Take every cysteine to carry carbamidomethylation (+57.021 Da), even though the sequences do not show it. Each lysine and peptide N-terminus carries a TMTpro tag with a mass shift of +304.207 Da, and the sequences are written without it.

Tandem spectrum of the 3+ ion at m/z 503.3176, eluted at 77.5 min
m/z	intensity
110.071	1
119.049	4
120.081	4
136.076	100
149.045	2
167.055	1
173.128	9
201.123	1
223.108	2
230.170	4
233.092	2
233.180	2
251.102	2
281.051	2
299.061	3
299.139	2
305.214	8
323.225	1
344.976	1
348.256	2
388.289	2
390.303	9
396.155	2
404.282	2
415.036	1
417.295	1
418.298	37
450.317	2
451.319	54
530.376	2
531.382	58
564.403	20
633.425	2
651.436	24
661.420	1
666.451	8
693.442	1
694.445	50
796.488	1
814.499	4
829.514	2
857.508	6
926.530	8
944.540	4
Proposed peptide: IYIYSLK
Match probability: 90%
Could also be: IIYYSLK (5%)
Calculated monoisotopic mass: 1506.9307 Da; Matched intensity: 78%; Precursor neutral mass: 1506.931 Da
Marked peaks (best match): 451.319 = y1, 564.403 = y2, 651.436 = y3, 814.499 = y4, 418.298 = b1, 694.445 = b3, 857.508 = b4, 944.540 = b5, 633.425 = y3-H2O, 796.488 = y4-H2O, 926.530 = b5-H2O, 390.303 = a1, 666.451 = a3, 829.514 = a4, 173.128 = internal SL-CO, 201.123 = internal SL, 223.108 = internal YS-CO, 233.092 = internal YS-H2O, 251.102 = internal YS, 136.076 = imm Y, 305.214 = intact tag

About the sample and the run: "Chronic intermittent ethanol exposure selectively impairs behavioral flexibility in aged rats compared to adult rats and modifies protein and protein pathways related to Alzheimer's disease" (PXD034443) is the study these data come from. Sample organism: Rattus norvegicus. The enzyme used for digestion was trypsin. The data come from Q Exactive HF.